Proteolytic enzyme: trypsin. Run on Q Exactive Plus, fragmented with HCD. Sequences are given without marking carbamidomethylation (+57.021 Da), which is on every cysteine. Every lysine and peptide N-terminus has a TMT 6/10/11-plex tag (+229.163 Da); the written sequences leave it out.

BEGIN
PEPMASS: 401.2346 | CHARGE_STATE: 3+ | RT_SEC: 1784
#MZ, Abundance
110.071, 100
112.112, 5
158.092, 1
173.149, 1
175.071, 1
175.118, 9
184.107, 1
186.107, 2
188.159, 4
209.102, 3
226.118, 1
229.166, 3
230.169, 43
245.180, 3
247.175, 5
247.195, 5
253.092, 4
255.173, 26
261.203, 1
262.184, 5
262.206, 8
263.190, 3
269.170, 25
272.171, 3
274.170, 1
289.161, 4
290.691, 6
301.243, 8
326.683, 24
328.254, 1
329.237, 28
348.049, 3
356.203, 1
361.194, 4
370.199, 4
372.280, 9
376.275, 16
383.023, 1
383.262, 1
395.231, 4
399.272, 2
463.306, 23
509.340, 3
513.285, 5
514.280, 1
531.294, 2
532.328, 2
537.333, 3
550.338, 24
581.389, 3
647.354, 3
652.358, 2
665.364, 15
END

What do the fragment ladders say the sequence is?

The precursor at m/z 401.2346, charge 3+, has a neutral mass of 1200.682 Da.

y ladder from the C-terminus, baseline water + proton = 19.018:
y1 376.275: +357.257 = K(+229.16)
y2 463.306: +87.031 = S
y3 550.338: +87.032 = S
y4 665.364: +115.026 = D
Gap between the last y ion and the whole peptide (MH+): 536.33 = an unresolved gap

b ladder (N-terminus first), start = proton (1.007):
b1 329.237: +328.230 = V with the terminal +229.16
b3 537.333: +208.096 = a gap that may be A + H (this step gives no order)
b4 652.358: +115.025 = D
How far from the last b ion to MH+ minus water? 531.32 = an unresolved gap

So far the sequence reads V[gap 208.096]DSSK, with masses in place of the unread parts.

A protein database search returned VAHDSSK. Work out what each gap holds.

AH accounts for the 208.096 gap (calc. 208.096).
Its calculated mass is 1200.687 Da, and the precursor gives 1200.682.

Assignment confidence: almost certain, 98%
Fragment assignments:
110.071 imm. H
175.071 int. SS
209.102 int. AH
230.169 tag ion
253.092 int. HD
269.170 b3²⁺
301.243 a1
326.683 b4²⁺
329.237 b1
361.194 b5-H2O²⁺
370.199 b5²⁺
372.280 a2
376.275 y1
395.231 prec-H2O³⁺
463.306 y2
509.340 a3
532.328 y3-H2O
537.333 b3
550.338 y3
647.354 y4-H2O
652.358 b4
665.364 y4